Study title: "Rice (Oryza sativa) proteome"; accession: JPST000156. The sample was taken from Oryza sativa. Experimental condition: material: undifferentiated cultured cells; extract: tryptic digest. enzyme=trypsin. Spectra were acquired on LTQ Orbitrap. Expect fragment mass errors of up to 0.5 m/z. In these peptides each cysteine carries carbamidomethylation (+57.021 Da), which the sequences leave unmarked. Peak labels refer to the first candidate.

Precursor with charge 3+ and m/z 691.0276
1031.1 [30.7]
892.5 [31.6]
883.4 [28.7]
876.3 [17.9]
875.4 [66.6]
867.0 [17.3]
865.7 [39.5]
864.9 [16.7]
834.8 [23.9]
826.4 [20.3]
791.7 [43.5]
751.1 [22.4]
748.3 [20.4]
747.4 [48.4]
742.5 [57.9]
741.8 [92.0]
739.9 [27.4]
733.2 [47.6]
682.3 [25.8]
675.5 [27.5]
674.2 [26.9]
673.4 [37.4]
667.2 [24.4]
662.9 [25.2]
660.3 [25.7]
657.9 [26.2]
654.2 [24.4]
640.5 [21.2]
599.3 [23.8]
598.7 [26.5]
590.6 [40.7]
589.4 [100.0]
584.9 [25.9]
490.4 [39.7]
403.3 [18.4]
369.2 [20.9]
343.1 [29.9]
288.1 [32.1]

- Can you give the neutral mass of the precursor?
  2070.061 Da, i.e. (m/z − 1.00728) × 3.

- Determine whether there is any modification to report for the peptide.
  No modifications to list.

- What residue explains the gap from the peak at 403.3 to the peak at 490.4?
  That is a gap of 87.1, so it matches serine (S) (residue mass 87.0).

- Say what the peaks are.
  - 288.1: y2+
- 343.1: b3+
- 403.3: y3+
- 490.4: y4+
- 589.4: y5+
- 590.6: y5+ isotope
- 598.7: b11++
- 640.5: b6+
- 657.9: y12-H2O++
- 660.3: y6+
- 662.9: b12++
- 667.2: y12++
- 741.8: b14++
- 747.4: y7+
- 748.3: y7+ isotope
- 791.7: b15++
- 834.8: b16++
- 864.9: y16++
- 875.4: y8+
- 876.3: y8+ isotope
- 883.4: b17-H2O++
- 892.5: b17++

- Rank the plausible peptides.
  DKVPAEVTNEIQSAVSDLR [firm, 99%]